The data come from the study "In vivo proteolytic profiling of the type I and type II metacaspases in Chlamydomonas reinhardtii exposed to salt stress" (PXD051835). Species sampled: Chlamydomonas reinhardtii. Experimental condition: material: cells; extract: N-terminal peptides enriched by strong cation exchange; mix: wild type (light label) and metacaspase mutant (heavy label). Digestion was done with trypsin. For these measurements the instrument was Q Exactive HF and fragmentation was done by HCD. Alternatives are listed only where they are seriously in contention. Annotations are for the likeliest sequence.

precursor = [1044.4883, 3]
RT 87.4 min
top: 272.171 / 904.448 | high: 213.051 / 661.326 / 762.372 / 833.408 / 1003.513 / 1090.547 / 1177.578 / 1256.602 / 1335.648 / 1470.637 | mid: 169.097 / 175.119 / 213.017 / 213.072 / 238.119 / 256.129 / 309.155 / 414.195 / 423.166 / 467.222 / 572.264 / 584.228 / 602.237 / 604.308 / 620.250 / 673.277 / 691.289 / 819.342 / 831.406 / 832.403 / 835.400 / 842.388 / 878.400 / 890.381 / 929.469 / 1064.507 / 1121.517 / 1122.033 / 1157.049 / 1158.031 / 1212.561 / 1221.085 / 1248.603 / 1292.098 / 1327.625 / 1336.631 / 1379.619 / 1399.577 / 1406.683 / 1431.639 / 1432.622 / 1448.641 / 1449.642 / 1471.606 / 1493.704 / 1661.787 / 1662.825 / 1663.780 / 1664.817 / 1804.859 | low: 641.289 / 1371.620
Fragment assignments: 175.12 [y1], 604.31 [y6], 661.33 [y7], 762.37 [y8], 833.41 [y9], 904.45 [y10], 1003.51 [y11], 1090.55 [y12], 1177.58 [y13], 1248.60 [y14], 1335.65 [y15], 1406.68 [y16], 1493.70 [y17], 1661.79 [y19], 831.41 [y19^2+], 1121.52 [y25^2+], 1157.05 [y26^2+], 1221.09 [y27^2+], 1256.60 [y28^2+], 1292.10 [y29^2+], 1327.63 [y30^2+], 620.25 [b7], 691.29 [b8], 819.34 [b9], 890.38 [b10], 1399.58 [b15], 1470.64 [b16], 1212.56 [y27-17^2+], 602.24 [b7-18], 673.28 [b8-18], 169.10 [int AP], 238.12 [int PAS-18], 256.13 [int PAS], 414.20 [int PASAS]
Peptide call: TSDSSAAAQADTTVAAPASASASSVAATGGTAAER and a sodium ion in place of a proton (+21.982 Da), position not fixed by the fragments
Certainty: fairly confident, 90%
From protein: Uncharacterized protein (CHLRE_03g189550v5, A0A2K3DY90)
Position in protein: 111-145
Protein's organism: Chlamydomonas reinhardtii